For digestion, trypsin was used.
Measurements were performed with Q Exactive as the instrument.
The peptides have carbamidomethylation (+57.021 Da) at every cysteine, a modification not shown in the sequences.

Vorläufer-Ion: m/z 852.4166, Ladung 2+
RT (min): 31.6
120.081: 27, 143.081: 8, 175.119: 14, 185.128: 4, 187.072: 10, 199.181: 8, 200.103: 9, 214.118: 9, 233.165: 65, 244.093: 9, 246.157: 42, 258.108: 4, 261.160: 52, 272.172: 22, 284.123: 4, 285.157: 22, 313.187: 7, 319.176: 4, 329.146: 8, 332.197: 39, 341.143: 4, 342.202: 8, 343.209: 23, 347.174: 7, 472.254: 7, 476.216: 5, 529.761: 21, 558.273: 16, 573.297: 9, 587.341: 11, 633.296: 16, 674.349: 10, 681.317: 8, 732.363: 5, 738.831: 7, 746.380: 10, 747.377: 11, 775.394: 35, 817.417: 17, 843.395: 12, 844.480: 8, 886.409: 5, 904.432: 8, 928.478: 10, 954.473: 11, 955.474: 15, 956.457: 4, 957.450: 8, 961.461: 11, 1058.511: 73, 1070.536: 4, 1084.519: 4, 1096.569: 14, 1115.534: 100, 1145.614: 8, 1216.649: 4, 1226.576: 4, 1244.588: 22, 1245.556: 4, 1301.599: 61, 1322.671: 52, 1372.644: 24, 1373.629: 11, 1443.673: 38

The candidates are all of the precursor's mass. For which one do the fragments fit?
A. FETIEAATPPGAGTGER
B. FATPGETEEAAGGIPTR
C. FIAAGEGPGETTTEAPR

C, that is, FIAAGEGPGETTTEAPR. Matching b and y ions: 2 for A, 1 for B and 19 for C.

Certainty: secure, 99%
Peak annotations: imm(F) = 120.081; internal AA = 143.081; y1 = 175.119; internal IA = 185.128; internal GE = 187.072; internal AAG = 200.103; a2 = 233.165; internal GEG = 244.093; internal AGE = 258.108; b2 = 261.160; y2 = 272.172; internal EGP = 284.123; internal IAAG = 313.187; internal AAGE = 329.146; b3 = 332.197; y3 = 343.209; y4 = 472.254; y10^2 = 529.761; y11^2 = 558.273; y5 = 573.297; y6 = 674.349; y7 = 775.394; y8 = 904.432; y9 = 961.461; y10 = 1058.511; y11 = 1115.534; y12-H2O = 1226.576; y12 = 1244.588; y13 = 1301.599; y14 = 1372.644; y15 = 1443.673